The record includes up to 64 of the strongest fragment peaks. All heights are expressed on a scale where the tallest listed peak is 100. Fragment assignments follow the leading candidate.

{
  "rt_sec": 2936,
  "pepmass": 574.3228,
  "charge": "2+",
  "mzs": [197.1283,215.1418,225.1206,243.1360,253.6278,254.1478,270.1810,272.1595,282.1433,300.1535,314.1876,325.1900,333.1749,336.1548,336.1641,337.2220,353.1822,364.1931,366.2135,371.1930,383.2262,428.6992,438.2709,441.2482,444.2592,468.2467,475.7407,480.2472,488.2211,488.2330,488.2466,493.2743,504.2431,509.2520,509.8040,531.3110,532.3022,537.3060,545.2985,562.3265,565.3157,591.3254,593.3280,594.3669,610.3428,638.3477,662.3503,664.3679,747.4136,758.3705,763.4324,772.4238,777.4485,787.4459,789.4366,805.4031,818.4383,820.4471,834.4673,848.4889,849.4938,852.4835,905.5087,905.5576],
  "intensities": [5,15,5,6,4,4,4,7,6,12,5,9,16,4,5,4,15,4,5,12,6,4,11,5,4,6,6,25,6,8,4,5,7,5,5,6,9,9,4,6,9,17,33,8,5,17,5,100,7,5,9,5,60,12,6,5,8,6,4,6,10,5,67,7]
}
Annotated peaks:
664.3679 y6
905.5087 y9
777.4485 y7
593.3280 y5
480.2472 y4
333.1749 y3
353.1822 b4-H2O
215.1418 a2
300.1535 b3
371.1930 b4
537.3060 b6-H2O
565.3157 precursor-H2O²⁺
272.1595 a3
848.4889 y8
282.1433 b3-H2O
243.1360 b2
509.8040 y10²⁺
225.1206 b2-H2O
444.2592 y9-H2O²⁺
ID: ELGAIALFGEK
How sure: high
Next best: nothing close
Calculated mass: 1146.6285 Da
Mass error: +2.2 ppm
Explained intensity: 59%
Backbone bonds with an ion: 8 of 10
Protein: Alanine--tRNA ligase (alaS, A0A5C6L766)
Taxon: Phocaeicola dorei
Neutral mass: 1146.631 Da
Order not shown by the fragments: G9-K11

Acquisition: The sample comes from Phocaeicola dorei CL02T00C15. Protein cleavage by trypsin. Spectra were acquired on timsTOF Pro.